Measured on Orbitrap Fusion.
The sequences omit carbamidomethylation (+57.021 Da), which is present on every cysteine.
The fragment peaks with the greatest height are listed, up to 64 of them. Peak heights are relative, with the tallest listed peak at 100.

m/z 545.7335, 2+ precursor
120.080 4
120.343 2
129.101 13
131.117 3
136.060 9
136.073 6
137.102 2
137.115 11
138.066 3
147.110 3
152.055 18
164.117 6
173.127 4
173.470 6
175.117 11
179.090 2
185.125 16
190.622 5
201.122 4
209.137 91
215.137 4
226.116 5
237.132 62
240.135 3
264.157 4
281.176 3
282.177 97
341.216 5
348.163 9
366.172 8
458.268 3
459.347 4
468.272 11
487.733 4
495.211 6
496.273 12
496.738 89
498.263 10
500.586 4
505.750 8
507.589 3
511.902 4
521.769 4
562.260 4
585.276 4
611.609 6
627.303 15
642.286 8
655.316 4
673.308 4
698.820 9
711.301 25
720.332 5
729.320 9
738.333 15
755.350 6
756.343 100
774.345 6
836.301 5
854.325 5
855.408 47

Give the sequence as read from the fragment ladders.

The 2+ precursor at m/z 545.7335 corresponds to a neutral mass of 1089.452 Da.

y ladder (C-terminus first), start = water + proton (19.018):
y1 185.125: +166.107 = R(+10.01)
y2 282.177: +97.052 = P
y ion 854.325: +572.148 = an unresolved gap
From the end of the y ladder to the whole peptide (MH+): 236.13 = maybe H + V; order not shown

b series, N-terminal end first, starting from the mass of a proton (1.007):
b2 237.132: +236.125 = maybe H + V; order not shown
b3 366.172: +129.040 = E
b4 495.211: +129.039 = E
b5 642.286: +147.075 = F
Whole peptide (MH+, less water) minus the last b ion: 430.16 = an unresolved gap

Given the precursor mass, the b ion at 642.286 and the y ion at 282.177 break bonds that are 167.00 apart: S(+79.97)

That gives [236.125 Da]EEFS(+79.97)PR(+10.01); these steps do not settle the rest.

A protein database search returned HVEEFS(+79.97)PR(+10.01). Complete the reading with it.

HV weighs 236.127, for the gap of 236.125.
The whole peptide comes to 1089.452 Da, against 1089.452 measured.

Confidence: 99%
Fragment assignments: 185.125: y1; 282.177: y2; 854.325: y6; 237.132: b2; 366.172: b3; 495.211: b4; 642.286: b5; 498.263: y4-98; 627.303: y5-98; 756.343: y6-98; 836.301: y6-18; 855.408: y7-98; 348.163: b3-18; 711.301: b6-98; 209.137: a2; 496.738: p-98(2+); 120.080: imm. F